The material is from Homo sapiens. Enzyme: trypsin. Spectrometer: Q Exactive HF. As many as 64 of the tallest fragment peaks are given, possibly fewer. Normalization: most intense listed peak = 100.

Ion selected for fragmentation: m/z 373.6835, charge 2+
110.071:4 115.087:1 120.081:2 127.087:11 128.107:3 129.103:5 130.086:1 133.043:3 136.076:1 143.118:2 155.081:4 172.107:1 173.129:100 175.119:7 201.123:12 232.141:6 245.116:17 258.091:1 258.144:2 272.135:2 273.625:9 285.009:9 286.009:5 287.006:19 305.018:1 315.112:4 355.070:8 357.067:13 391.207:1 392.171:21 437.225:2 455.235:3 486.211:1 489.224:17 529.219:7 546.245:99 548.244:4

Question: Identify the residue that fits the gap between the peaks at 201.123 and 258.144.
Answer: The step is 57.021; glycine (G) has residue mass 57.021 and matches it.

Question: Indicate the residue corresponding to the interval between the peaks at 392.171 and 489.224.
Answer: The spacing of 97.053 matches proline (P), whose residue mass is 97.053.

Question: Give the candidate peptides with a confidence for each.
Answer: SLGPC[Carbamidomethyl]GR, firm

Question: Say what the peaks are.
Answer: [(175.119, "y1"), (232.141, "y2"), (392.171, "y3"), (489.224, "y4"), (245.116, "y4++"), (546.245, "y5"), (273.625, "y5++"), (201.123, "b2"), (258.144, "b3"), (529.219, "y5-NH3"), (173.129, "a2"), (127.087, "internal-GP-CO"), (155.081, "internal-GP"), (258.091, "internal-PC[Carbamidomethyl]"), (315.112, "internal-GPC[Carbamidomethyl]"), (133.043, "imm. C(cam)")]

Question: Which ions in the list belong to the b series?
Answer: b2 and b3.

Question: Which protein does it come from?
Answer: Azurocidin (AZU1, P20160), residues 218 to 224.